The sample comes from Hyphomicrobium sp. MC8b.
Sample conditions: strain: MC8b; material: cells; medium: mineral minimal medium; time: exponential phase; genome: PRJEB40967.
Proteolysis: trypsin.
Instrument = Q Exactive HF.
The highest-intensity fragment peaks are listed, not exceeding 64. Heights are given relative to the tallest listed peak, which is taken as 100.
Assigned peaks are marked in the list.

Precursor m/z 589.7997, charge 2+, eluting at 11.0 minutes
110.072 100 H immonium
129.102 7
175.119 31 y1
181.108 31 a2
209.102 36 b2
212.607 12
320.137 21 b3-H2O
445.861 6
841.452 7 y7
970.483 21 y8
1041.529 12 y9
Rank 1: HAELSHTLDR
How sure: 90%
Modifications: none; Formula: C49H79N17O17; Monoisotopic mass: 1177.5840 Da; Precursor error: +0.7 ppm; Intensity explained: 91%; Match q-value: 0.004; Protein: Apolipoprotein A1/A4/E domain-containing protein (SAMN04488557_3734, A0A1I7NVF7); Protein positions: 580-589; Observed mass: 1177.585 Da; Order not fixed by the main ion series: L4-D9